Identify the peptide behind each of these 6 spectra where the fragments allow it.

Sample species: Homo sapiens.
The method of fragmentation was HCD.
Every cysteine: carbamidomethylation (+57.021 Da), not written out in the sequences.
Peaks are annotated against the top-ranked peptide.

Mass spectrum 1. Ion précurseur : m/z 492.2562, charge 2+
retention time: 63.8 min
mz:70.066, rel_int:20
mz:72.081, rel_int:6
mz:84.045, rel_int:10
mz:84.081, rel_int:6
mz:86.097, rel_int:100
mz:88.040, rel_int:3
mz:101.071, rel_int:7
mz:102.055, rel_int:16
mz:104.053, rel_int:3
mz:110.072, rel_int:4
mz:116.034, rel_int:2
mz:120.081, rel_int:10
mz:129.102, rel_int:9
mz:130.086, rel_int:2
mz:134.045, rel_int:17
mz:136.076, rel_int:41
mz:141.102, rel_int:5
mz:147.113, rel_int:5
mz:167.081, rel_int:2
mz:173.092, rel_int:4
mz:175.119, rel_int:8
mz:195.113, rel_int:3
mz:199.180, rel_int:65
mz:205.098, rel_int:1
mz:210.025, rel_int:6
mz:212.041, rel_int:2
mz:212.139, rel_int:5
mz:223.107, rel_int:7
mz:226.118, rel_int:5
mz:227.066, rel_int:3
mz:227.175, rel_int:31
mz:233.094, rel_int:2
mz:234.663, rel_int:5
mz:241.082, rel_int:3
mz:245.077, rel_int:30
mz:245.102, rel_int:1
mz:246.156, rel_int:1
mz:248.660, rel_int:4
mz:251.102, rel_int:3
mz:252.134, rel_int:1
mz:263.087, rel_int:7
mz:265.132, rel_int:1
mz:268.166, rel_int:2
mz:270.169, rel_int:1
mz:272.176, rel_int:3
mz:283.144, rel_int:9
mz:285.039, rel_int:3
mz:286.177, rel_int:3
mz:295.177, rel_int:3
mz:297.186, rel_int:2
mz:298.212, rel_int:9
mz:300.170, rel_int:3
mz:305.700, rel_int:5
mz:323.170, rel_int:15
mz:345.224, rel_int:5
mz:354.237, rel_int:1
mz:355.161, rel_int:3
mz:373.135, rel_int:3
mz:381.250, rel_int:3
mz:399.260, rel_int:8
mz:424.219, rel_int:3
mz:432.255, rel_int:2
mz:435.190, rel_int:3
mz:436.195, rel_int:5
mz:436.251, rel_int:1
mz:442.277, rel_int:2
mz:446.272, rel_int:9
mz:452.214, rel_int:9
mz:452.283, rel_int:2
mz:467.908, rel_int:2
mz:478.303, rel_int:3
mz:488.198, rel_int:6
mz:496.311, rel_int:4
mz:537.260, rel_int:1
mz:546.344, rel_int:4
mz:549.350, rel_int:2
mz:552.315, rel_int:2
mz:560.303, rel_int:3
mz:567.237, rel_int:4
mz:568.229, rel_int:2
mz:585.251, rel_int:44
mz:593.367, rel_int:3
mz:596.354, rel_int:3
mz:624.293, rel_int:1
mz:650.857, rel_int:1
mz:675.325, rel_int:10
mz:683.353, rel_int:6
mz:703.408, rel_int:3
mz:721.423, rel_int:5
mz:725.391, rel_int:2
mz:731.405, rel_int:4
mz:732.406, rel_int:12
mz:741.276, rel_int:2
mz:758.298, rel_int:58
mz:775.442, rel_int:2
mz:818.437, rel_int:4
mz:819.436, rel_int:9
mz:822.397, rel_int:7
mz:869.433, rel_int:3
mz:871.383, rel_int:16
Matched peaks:
| m/z | ion |
|---|---|
| 70.066 | imm. P |
| 84.045 | imm. E-H2O |
| 86.097 | imm. L/I |
| 88.040 | imm. D |
| 101.071 | imm. Q |
| 102.055 | imm. E |
| 116.034 | y1-H2O+ |
| 134.045 | y1+ |
| 173.092 | AT internal |
| 195.113 | PP internal |
| 199.180 | a2+ |
| 226.118 | PQ internal |
| 227.175 | b2+ |
| 245.077 | y2-H2O+ |
| 263.087 | y2+ |
| 268.166 | LAT-H2O internal |
| 286.177 | LAT internal |
| 298.212 | b3+ |
| 323.170 | PPQ internal |
| 355.161 | PQE internal |
| 373.135 | y3-H2O+ |
| 381.250 | b4-H2O+ |
| 399.260 | b4+ |
| 424.219 | TPPQ internal |
| 452.214 | PPQE internal |
| 478.303 | b5-H2O+ |
| 488.198 | y4+ |
| 496.311 | b5+ |
| 567.237 | y5-H2O+ |
| 568.229 | y5-NH3+ |
| 585.251 | y5+ |
| 593.367 | b6+ |
| 703.408 | b7-H2O+ |
| 721.423 | b7+ |
Best match: ILATPPQED
Probability: 0.99
Next best: none close
Monoisotopic mass: 982.4971 Da; Error: +0.7 ppm; Order not fixed by the main ion series: none

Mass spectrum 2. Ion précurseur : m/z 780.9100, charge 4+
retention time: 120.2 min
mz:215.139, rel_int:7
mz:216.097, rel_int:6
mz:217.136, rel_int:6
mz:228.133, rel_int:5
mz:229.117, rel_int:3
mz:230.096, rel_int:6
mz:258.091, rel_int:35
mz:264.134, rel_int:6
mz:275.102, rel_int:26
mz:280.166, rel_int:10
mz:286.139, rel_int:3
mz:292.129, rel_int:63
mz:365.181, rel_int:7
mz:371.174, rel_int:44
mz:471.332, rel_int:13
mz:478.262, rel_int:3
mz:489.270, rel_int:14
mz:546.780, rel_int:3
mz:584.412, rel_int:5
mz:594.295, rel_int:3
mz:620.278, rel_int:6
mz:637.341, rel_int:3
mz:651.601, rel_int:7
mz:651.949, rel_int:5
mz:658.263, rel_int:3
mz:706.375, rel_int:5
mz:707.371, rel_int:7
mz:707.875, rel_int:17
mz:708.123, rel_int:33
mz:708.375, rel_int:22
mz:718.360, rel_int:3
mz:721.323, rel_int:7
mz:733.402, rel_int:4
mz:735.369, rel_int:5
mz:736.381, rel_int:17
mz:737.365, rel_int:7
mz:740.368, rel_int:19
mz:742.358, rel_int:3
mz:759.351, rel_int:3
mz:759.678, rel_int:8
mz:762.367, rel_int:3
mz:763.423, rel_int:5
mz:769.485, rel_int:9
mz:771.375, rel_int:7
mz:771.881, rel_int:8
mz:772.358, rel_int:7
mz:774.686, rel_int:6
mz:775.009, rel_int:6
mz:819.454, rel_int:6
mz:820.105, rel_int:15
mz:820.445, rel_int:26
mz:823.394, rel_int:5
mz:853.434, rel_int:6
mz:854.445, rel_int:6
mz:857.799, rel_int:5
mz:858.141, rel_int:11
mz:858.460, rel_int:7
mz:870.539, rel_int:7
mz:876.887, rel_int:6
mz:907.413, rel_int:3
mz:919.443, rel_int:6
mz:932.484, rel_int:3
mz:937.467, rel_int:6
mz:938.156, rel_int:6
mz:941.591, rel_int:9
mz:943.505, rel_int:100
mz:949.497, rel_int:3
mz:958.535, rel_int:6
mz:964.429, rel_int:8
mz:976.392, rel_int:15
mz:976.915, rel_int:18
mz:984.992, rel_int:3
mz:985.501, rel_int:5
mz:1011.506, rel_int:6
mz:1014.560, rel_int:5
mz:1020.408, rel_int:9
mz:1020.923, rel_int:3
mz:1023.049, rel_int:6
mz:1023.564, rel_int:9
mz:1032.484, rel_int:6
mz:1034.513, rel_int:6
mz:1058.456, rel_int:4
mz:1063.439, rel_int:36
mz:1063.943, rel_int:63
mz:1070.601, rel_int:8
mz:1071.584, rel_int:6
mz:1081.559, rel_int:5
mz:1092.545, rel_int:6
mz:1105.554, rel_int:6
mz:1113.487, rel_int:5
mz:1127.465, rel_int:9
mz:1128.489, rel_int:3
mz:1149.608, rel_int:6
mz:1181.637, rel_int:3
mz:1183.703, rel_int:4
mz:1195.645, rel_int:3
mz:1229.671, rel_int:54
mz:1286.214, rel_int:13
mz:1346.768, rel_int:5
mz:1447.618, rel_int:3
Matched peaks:
| m/z | ion |
|---|---|
| 264.134 | a2+ |
| 275.102 | b2-NH3+ |
| 286.139 | PST internal |
| 292.129 | b2+ |
| 371.174 | b3-H2O+ |
| 471.332 | y4+ |
| 584.412 | y5+ |
| 658.263 | PSTQED internal |
| 707.875 | y25++++ |
| 708.123 | y25++++ iso1 |
| 708.375 | y25++++ iso2 |
| 759.351 | b6+ |
| 769.485 | y7+ |
| 820.105 | y22+++ |
| 820.445 | y22+++ iso1 |
| 857.799 | y23+++ |
| 858.141 | y23+++ iso1 |
| 870.539 | y8+ |
| 941.591 | y9+ |
| 943.505 | y25+++ |
| 958.535 | y17++ |
| 1014.560 | y18-NH3++ |
| 1023.049 | y18++ |
| 1058.456 | b9-NH3+ |
| 1070.601 | y10+ |
| 1183.703 | y11+ |
| 1229.671 | y22++ |
| 1286.214 | y23++ |
| 1346.768 | y12+ |
Best match: YQPCLPSTQEDVINKYLEATGQLPVKK picked at isotope +1
Probability: 0.90
Next best: none close
Monoisotopic mass: 3118.6009 Da; Order not fixed by the main ion series: Y1-Q2, P3-C4, S7-Q9, D11-K15, G21-Q22, P24-K27

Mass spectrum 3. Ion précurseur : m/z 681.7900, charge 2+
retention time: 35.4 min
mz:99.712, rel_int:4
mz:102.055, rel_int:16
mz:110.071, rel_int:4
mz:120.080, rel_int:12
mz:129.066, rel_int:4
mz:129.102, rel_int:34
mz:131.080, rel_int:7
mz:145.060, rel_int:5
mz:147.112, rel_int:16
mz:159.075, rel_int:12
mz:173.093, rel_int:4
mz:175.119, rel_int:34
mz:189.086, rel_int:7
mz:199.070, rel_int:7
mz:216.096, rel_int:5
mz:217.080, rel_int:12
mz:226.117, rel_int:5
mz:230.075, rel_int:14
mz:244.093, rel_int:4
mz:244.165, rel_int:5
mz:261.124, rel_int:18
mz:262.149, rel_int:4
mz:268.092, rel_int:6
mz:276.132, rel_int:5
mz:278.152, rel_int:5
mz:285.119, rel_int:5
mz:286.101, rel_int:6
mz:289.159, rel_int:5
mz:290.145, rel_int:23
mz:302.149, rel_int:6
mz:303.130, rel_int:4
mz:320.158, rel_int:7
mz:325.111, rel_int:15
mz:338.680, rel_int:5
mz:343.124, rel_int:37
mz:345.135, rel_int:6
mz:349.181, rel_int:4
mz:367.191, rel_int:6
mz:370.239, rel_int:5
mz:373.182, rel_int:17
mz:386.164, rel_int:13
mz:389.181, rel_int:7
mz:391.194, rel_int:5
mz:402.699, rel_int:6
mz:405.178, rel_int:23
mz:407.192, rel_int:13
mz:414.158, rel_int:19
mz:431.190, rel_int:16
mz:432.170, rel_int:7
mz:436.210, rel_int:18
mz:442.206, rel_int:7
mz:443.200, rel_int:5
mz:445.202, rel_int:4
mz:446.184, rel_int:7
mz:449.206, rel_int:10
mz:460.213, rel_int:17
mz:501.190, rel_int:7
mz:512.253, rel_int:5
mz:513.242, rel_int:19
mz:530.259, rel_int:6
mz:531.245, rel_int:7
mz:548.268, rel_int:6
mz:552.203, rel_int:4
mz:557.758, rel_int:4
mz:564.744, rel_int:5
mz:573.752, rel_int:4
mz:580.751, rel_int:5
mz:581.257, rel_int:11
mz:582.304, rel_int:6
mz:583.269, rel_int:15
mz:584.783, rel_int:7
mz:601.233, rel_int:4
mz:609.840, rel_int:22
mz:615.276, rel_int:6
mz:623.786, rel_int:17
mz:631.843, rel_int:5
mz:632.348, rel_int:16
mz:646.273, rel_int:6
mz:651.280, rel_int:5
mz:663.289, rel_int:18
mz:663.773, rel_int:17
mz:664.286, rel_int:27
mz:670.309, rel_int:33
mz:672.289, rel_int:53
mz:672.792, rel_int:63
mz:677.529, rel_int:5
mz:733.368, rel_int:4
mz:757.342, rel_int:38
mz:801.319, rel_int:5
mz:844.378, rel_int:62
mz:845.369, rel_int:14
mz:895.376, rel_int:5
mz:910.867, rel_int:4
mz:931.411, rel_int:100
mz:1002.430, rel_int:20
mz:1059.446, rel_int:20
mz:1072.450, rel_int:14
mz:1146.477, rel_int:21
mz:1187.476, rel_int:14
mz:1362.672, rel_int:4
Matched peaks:
| m/z | ion |
|---|---|
| 102.055 | a1+ |
| 120.080 | imm. F |
| 175.119 | y1+ |
| 189.086 | a2+ |
| 199.070 | b2-H2O+ |
| 216.096 | SGA internal |
| 217.080 | b2+ |
| 262.149 | y2+ |
| 286.101 | b3-H2O+ |
| 303.130 | SSGA internal |
| 343.124 | b4-H2O+ |
| 349.181 | y3+ |
| 414.158 | b5-H2O+ |
| 432.170 | b5+ |
| 436.210 | y4+ |
| 501.190 | b6-H2O+ |
| 564.744 | y12-H2O++ |
| 573.752 | y12++ |
| 583.269 | y5+ |
| 670.309 | y6+ |
| 672.792 | precursor-H2O++ |
| 757.342 | y7+ |
| 844.378 | y8+ |
| 931.411 | y9+ |
| 1002.430 | y10+ |
| 1059.446 | y11+ |
| 1146.477 | y12+ |
Best match: Q[Deamidated]SSGASSSSFSSSR
Probability: 0.75
Next best: QSSGASSSSFSSSR picked at isotope +1, 0.25

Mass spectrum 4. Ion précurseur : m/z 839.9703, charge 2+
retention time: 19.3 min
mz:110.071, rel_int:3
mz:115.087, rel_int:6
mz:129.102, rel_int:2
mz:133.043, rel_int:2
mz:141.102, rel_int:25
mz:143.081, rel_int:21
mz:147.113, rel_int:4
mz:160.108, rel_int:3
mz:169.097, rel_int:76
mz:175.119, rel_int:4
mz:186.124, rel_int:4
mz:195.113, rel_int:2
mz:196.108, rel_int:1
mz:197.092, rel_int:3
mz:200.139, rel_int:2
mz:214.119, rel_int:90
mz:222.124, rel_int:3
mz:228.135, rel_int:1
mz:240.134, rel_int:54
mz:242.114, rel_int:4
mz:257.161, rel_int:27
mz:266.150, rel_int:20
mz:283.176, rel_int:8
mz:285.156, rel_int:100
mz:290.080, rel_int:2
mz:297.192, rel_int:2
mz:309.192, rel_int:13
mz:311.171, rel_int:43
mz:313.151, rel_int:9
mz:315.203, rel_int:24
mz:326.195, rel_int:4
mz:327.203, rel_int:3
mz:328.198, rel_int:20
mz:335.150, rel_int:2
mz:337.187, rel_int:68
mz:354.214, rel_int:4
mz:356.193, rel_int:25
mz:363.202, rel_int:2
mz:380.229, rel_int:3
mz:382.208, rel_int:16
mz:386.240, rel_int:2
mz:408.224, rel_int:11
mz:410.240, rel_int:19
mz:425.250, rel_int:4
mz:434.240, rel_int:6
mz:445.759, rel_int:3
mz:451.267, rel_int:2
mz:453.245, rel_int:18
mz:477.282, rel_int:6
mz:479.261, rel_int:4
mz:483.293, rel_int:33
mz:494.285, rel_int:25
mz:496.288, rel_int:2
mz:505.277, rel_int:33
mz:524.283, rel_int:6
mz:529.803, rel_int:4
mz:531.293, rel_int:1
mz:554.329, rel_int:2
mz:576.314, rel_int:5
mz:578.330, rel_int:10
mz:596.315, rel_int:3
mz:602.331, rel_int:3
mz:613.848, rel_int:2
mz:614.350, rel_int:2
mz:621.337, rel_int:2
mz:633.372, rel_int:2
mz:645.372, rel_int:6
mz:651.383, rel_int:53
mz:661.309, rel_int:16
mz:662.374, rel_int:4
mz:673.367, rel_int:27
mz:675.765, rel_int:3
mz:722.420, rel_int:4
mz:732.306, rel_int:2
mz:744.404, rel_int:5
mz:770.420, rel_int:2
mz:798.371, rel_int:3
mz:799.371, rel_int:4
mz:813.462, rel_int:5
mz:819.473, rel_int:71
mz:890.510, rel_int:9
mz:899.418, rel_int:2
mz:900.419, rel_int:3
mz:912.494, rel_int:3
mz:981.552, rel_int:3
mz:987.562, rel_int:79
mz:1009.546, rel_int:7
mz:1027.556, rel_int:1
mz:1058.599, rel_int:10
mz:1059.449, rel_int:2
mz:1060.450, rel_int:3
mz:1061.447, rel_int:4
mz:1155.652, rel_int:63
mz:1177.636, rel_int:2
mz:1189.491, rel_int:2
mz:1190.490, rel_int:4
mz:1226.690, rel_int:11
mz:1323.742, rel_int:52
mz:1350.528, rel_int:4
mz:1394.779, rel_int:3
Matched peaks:
| m/z | ion |
|---|---|
| 115.087 | a2+ |
| 129.102 | y1-H2O+ |
| 141.102 | AP-CO internal |
| 143.081 | b2+ |
| 147.113 | y1+ |
| 169.097 | AP internal |
| 186.124 | a3+ |
| 196.108 | b3-H2O+ |
| 200.139 | y2-H2O+ |
| 214.119 | b3+ |
| 240.134 | AAP internal |
| 257.161 | a4+ |
| 266.150 | PAP internal |
| 285.156 | b4+ |
| 297.192 | y3-H2O+ |
| 311.171 | AAAP internal |
| 315.203 | y3+ |
| 328.198 | a5+ |
| 337.187 | APAP internal |
| 356.193 | b5+ |
| 386.240 | y4+ |
| 425.250 | a6+ |
| 434.240 | PAPAP internal |
| 445.759 | y10++ |
| 453.245 | b6+ |
| 483.293 | y5+ |
| 494.285 | y11++ |
| 496.288 | a7+ |
| 505.277 | PAPAPA internal |
| 524.283 | b7+ |
| 529.803 | y12++ |
| 554.329 | y6+ |
| 578.330 | y13++ |
| 613.848 | y14++ |
| 614.350 | y14++ iso1 |
| 621.337 | b8+ |
| 651.383 | y7+ |
| 662.374 | y15++ |
| 722.420 | y8+ |
| 819.473 | y9+ |
| 890.510 | y10+ |
| 987.562 | y11+ |
| 1058.599 | y12+ |
| 1155.652 | y13+ |
| 1226.690 | y14+ |
| 1323.742 | y15+ |
| 1394.779 | y16+ |
Best match: AAAAAPAPAPAPAPAPAPAK
Probability: 0.99
Next best: none close
Monoisotopic mass: 1677.9202 Da; Error: +3.5 ppm; Order not fixed by the main ion series: P18-A19

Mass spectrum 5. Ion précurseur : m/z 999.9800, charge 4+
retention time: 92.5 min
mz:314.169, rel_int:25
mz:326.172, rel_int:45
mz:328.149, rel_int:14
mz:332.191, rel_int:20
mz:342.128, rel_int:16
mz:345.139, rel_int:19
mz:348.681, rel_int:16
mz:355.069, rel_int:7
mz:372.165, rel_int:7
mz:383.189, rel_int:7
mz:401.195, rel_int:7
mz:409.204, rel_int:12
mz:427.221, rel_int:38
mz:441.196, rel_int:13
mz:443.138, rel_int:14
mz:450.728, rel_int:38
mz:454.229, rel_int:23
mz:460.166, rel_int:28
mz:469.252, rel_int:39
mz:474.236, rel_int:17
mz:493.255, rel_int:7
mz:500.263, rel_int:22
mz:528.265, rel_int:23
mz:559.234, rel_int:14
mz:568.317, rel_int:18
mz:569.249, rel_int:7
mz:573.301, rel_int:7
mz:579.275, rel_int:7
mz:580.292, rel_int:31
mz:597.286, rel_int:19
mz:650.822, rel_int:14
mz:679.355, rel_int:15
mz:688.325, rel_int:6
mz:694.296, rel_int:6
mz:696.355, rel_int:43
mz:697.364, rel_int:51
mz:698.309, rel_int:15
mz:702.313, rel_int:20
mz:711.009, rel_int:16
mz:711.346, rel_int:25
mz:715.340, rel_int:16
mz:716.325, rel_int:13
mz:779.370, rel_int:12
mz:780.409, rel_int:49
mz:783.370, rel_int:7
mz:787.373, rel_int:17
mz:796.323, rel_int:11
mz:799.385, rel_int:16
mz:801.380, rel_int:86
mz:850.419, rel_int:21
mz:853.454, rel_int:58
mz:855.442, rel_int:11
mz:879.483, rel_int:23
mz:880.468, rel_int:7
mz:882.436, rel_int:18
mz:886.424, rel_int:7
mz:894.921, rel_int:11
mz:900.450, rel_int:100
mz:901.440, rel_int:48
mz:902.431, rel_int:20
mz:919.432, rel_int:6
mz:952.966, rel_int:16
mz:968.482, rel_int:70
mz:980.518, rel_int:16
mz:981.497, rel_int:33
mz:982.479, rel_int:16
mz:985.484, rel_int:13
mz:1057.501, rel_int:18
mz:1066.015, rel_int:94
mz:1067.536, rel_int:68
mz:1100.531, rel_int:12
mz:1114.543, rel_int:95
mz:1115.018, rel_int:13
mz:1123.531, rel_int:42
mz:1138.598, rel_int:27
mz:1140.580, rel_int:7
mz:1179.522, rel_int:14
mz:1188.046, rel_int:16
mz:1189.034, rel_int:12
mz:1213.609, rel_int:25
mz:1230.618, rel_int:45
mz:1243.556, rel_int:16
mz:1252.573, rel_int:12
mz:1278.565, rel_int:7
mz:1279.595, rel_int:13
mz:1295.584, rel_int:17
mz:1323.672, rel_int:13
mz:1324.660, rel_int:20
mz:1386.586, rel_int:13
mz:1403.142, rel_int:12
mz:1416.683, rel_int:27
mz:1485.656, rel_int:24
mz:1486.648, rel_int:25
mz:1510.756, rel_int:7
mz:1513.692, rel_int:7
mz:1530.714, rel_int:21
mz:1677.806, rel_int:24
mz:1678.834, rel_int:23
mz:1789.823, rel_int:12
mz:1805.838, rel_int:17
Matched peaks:
| m/z | ion |
|---|---|
| 314.169 | VVD internal |
| 326.172 | PEV internal |
| 328.149 | TPE internal |
| 332.191 | y3+ |
| 342.128 | EDP internal |
| 427.221 | TPEV internal |
| 441.196 | DPEV internal |
| 454.229 | PEVQ internal |
| 469.252 | y4+ |
| 568.317 | y5+ |
| 679.355 | y6-H2O+ |
| 697.364 | y6+ |
| 711.009 | y18+++ |
| 711.346 | y18+++ iso1 |
| 715.340 | PEVQFN internal |
| 853.454 | y8+ |
| 894.921 | y15-NH3++ |
| 952.966 | y16++ |
| 968.482 | y9+ |
| 982.479 | b17++ |
| 1057.501 | y18-NH3++ |
| 1066.015 | y18++ |
| 1067.536 | y10+ |
| 1114.543 | y19-H2O++ |
| 1115.018 | y19-NH3++ |
| 1123.531 | y19++ |
| 1179.522 | y20-NH3++ |
| 1188.046 | y20++ |
| 1230.618 | y11+ |
| 1416.683 | y12+ |
| 1513.692 | y13-NH3+ |
| 1530.714 | y13+ |
| 1677.806 | y14+ |
| 1805.838 | y15+ |
Best match: [Carbamyl]-RTPEVTCVVVDVSHEDPEVQFNWYVDGVEVHNAK
Probability: 0.99
Next best: none close
Monoisotopic mass: 3995.8748 Da; Error: +4.0 ppm; Order not fixed by the main ion series: R1-H14, G27-V28, N32-K34

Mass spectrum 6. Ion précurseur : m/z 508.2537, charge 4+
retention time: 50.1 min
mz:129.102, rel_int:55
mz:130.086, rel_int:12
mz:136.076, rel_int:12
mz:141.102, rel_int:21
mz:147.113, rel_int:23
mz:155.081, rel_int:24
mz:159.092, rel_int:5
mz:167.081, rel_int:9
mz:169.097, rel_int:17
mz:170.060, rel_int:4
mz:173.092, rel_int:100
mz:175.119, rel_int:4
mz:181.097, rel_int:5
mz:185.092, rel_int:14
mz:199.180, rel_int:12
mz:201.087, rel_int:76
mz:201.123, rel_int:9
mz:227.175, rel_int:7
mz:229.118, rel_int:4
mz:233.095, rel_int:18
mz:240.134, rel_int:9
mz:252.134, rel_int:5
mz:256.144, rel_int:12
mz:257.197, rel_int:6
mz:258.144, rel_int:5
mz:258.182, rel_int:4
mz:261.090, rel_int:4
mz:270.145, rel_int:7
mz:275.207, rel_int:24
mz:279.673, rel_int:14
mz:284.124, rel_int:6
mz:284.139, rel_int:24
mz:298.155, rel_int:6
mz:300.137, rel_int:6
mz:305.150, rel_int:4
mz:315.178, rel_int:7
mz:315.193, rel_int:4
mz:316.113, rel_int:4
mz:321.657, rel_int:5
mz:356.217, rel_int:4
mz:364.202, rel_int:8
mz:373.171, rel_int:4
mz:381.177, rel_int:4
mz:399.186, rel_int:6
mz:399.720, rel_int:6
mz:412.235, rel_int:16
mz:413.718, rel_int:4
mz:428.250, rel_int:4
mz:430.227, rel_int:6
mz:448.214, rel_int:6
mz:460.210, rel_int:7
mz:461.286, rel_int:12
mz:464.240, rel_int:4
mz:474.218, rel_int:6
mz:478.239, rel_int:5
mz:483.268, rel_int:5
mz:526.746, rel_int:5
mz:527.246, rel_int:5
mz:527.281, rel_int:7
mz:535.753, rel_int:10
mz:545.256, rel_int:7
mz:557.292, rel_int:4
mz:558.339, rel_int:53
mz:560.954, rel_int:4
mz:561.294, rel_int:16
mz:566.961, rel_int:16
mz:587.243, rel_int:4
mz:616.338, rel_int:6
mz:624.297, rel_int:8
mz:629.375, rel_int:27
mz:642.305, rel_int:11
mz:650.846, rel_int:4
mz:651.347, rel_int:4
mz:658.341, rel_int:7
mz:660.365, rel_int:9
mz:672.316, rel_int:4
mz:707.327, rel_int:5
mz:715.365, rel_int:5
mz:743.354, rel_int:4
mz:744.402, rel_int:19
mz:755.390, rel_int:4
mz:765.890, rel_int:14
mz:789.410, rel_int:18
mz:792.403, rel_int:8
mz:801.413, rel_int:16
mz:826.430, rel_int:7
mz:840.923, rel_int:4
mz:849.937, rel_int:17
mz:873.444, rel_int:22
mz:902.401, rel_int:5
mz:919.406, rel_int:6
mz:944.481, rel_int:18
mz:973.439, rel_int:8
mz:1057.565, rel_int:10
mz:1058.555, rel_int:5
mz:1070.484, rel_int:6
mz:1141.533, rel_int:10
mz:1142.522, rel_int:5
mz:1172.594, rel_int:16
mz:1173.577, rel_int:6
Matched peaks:
| m/z | ion |
|---|---|
| 129.102 | y1-H2O+ |
| 130.086 | y1-NH3+ |
| 141.102 | PA-CO internal |
| 147.113 | y1+ |
| 159.092 | imm. W |
| 169.097 | PA internal |
| 173.092 | a2+ |
| 201.087 | b2+ |
| 201.123 | DL-CO internal |
| 229.118 | DL internal |
| 233.095 | EM-CO internal |
| 240.134 | EK-H2O internal |
| 252.134 | PAT-H2O internal |
| 256.144 | PW-CO internal |
| 257.197 | y2-H2O+ |
| 258.144 | EK internal |
| 258.182 | y2-NH3+ |
| 261.090 | EM internal |
| 270.145 | PAT internal |
| 275.207 | y2+ |
| 279.673 | y4++ |
| 284.124 | DAP internal |
| 284.139 | PW internal |
| 300.137 | MPA internal |
| 315.193 | y5++ |
| 316.113 | AED internal |
| 373.171 | EKD internal |
| 399.186 | PATE internal |
| 412.235 | PWK internal |
| 428.250 | KDLA internal |
| 430.227 | ATEK internal |
| 461.286 | y3+ |
| 474.218 | TEKD internal |
| 483.268 | APWK internal |
| 527.281 | PATEK internal |
| 558.339 | y4+ |
| 566.961 | y15+++ |
| 629.375 | y5+ |
| 642.305 | PATEKD internal |
| 650.846 | y11++ |
| 651.347 | y11++ iso1 |
| 715.365 | y12++ |
| 744.402 | y6+ |
| 765.890 | y13++ |
| 792.403 | y14-H2O++ |
| 801.413 | y14++ |
| 849.937 | y15++ |
| 873.444 | y7+ |
| 944.481 | y8+ |
| 1057.565 | y9+ |
| 1172.594 | y10+ |
Best match: AEMPATEKDLAEDAPWKK
Probability: 0.99
Next best: none close
Monoisotopic mass: 2028.9826 Da; Error: +1.5 ppm; Order not fixed by the main ion series: A1-E2